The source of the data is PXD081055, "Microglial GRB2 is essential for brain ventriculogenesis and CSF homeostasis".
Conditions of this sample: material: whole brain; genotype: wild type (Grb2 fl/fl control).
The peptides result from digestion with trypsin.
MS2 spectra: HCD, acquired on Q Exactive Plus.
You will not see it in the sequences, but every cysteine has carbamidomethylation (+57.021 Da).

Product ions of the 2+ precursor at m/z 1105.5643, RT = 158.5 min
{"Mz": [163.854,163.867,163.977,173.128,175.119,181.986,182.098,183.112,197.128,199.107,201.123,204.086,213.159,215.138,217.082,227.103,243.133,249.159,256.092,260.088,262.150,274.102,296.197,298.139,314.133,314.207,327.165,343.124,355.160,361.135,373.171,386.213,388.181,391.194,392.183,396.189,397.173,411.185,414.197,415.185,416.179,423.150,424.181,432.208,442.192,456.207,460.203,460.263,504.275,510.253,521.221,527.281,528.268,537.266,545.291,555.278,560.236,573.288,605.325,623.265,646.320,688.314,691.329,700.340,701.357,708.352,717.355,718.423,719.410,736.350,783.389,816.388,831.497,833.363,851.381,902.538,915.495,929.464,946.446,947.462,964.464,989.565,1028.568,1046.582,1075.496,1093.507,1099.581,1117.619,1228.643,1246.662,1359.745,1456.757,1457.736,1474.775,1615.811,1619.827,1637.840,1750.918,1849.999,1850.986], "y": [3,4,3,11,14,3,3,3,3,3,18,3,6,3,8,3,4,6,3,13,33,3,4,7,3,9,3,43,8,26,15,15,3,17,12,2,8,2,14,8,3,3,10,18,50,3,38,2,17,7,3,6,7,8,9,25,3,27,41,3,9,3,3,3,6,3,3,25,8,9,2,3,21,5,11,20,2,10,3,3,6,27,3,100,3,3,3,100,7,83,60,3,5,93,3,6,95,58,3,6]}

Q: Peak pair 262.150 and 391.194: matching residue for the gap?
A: The gap is 129.044, which matches glutamate (E), residue mass 129.043.

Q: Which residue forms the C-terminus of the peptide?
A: R = arginine.

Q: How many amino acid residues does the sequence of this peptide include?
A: Length: 21 residues.

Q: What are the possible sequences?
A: SGDTVLYDLEAGSALLTLESR
Est. probability: 0.99

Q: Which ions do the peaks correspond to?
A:
m/z 173.128: int(TV-CO)
m/z 175.119: y1
m/z 183.112: int(TV-H2O)
m/z 197.128: int(LT-H2O)
m/z 201.123: int(TV)
m/z 213.159: int(VL)
m/z 215.138: int(LT)
m/z 217.082: int(DT)
m/z 243.133: int(LE)
m/z 256.092: int(GDT-H2O)
m/z 260.088: b3
m/z 262.150: y2
m/z 274.102: int(GDT)
m/z 296.197: int(TVL-H2O)
m/z 314.207: int(TVL)
m/z 343.124: b4-H2O
m/z 361.135: b4
m/z 373.171: int(GDTV)
m/z 391.194: y3
m/z 392.183: int(LYD)
m/z 432.208: a5
m/z 442.192: b5-H2O
m/z 460.203: b5
m/z 504.275: y4
m/z 521.221: int(YDLE)
m/z 545.291: a6
m/z 555.278: b6-H2O
m/z 573.288: b6
m/z 605.325: y5
m/z 708.352: a7
m/z 736.350: b7
m/z 831.497: y7
m/z 833.363: b8-H2O
m/z 851.381: b8
m/z 902.538: y8
m/z 946.446: b9-H2O
m/z 964.464: b9
m/z 989.565: y9
m/z 1028.568: y10-H2O
m/z 1046.582: y10
m/z 1075.496: b10-H2O
m/z 1093.507: b10
m/z 1117.619: y11
m/z 1228.643: y12-H2O
m/z 1246.662: y12
m/z 1359.745: y13
m/z 1456.757: y14-H2O
m/z 1457.736: y14-NH3
m/z 1474.775: y14
m/z 1619.827: y15-H2O
m/z 1637.840: y15
m/z 1750.918: y16
m/z 1849.999: y17